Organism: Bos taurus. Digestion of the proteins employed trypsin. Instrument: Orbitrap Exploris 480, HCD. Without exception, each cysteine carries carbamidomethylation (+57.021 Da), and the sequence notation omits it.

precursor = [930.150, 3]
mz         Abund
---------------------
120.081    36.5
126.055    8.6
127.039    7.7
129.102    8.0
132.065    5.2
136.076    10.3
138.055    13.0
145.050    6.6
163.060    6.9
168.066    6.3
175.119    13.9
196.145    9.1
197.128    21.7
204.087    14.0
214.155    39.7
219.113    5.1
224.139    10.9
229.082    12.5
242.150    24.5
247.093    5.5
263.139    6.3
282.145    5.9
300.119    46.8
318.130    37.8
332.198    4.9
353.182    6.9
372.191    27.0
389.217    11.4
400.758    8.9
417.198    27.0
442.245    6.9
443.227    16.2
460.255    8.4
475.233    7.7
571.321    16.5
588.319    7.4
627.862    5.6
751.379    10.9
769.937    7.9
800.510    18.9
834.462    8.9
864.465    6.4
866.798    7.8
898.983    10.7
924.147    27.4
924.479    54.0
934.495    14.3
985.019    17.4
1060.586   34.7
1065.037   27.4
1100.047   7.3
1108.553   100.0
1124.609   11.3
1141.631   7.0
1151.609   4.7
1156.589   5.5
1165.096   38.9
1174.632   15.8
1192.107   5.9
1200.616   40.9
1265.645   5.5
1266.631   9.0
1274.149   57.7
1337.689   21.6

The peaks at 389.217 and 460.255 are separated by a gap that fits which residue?
Difference 71.038, in line with alanine (A) (residue mass 71.037).

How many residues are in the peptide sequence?
25 residues.

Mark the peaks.
y(1) (175.119) | y(7) (800.510) | y(7) 2+ (400.758) | y(10) (1141.631) | y(10) 2+ (571.321) | y(11) 2+ (627.862) | y(14) 2+ (769.937) | y(15) 2+ (834.462) | y(16) 2+ (898.983) | y(17) 2+ (934.495) | y(18) 2+ (985.019) | y(19) 2+ (1065.037) | y(20) 2+ (1108.553) | y(21) 2+ (1165.096) | y(22) 2+ (1200.616) | y(23) 2+ (1274.149) | b(2) (242.150) | b(3) (389.217) | b(4) (460.255) | y(10)-NH3 (1124.609) | y(20)-NH3 2+ (1100.047) | y(21)-NH3 2+ (1156.589) | y(22)-NH3 2+ (1192.107) | y(23)-NH3 2+ (1265.645) | b(2)-H2O (224.139) | b(3)-NH3 (372.191) | b(4)-H2O (442.245) | b(4)-NH3 (443.227) | a(2) (214.155) | p-H2O 3+ (924.147) | p-NH3 3+ (924.479) | internal FA (219.113) | internal LFA (332.198) | Imm-F (120.081)

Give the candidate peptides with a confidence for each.
QLFALSCTAEEQGVLPEDLSGVIRR
Probability: 99%

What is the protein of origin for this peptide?
Guanine nucleotide-binding protein G(i) subunit alpha-2 (GNAI2, F6RQC9), residues 187 to 211.